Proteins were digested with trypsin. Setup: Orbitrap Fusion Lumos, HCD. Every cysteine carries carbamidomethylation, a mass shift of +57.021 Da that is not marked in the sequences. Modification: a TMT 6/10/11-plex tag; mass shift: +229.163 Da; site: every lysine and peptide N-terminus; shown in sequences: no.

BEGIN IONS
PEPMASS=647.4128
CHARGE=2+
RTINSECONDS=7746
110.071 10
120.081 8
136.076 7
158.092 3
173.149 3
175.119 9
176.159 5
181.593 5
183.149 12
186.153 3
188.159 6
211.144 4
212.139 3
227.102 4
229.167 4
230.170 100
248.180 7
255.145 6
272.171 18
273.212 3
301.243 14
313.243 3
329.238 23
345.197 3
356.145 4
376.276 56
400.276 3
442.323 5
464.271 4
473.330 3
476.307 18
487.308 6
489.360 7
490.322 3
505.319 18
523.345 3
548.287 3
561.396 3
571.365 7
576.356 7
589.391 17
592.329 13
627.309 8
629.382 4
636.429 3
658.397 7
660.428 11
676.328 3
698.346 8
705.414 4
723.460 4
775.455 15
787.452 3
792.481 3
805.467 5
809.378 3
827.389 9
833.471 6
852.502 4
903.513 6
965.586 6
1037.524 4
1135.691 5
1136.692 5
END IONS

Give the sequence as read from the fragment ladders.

With a charge of 2+, the precursor at m/z 647.4128 amounts to 1292.811 Da as a neutral molecule.

Stepping through the y ions from the C-terminus, beginning from water plus a proton (19.018):
y1 376.276: +357.258 = K(+229.16)
y2 489.360: +113.084 = L/I
y3 636.429: +147.069 = F
y4 723.460: +87.031 = S
y5 852.502: +129.042 = E
y6 965.586: +113.084 = L/I
Gap from the last y ion to MH+: 328.23 = V with the terminal +229.16

b ions read from the N-terminal end; the starting point is a proton (1.007):
b1 329.238: +328.231 = V with the terminal +229.16
b2 442.323: +113.085 = L/I
b3 571.365: +129.042 = E
b4 658.397: +87.032 = S
b5 805.467: +147.070 = F
Between the last b ion and the whole peptide (MH+ - H2O): 470.34 = perhaps K(+229.16) + L/I (order unknown)

Assigned peptide VIESFIK, theoretical mass 1292.811 Da. Note that the steps do not separate L from I.

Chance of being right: 99%
Explained peaks:
intact tag 230.170
y1 376.276
b1 329.238
a1 301.243
immonium F 120.081
b4 658.397
y2 489.360
b3 571.365
y6 965.586
b5 805.467
b2 442.323
y4 723.460
y5 852.502
b5-H2O 787.452
y3 636.429
Apparently also in the isolation window: VFLADQPIEAPEEPR/3 at m/z 647.35, with y1 175.119, y2 272.171, b2 476.307, b3 589.391, y5 627.309, b4 660.428, y6 698.346, b5 775.455, y7 827.389, b6 903.513, y9 1037.524